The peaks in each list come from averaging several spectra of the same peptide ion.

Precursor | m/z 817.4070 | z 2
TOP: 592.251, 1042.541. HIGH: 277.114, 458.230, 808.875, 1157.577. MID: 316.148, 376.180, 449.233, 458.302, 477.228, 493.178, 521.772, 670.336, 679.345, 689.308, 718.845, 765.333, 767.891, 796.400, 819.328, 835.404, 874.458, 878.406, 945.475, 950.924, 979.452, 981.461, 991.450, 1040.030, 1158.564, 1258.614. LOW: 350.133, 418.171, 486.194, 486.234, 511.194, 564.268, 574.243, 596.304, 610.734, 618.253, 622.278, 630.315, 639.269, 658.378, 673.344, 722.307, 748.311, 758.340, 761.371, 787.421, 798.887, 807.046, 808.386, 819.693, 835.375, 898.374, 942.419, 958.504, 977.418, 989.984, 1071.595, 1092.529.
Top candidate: FEVTDPASEEAVLAR, 99%
PTMs: none
Calculated monoisotopic mass: 1632.7995 Da
Bond coverage: 9 of 14
Order not shown by the fragments: F1-E2, E10-A11, V12-R15
Fragment ions: {"y4": 458.302, "y6": 658.378, "y7": 787.421, "y8": 874.458, "y9": 945.475, "y10": 1042.541, "y10^2+": 521.772, "y11": 1157.577, "y12": 1258.614, "y13^2+": 679.345, "b2": 277.114, "b3": 376.180, "b4": 477.228, "b5": 592.251, "b6": 689.308, "y13-18^2+": 670.336, "b5-18": 574.243, "a4": 449.233, "precursor-18^2+": 808.386, "precursor-17^2+": 808.875, "internal VTD": 316.148, "y11 13C": 1158.564}

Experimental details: Organism(s): Zea mays. Fragmentation: CID.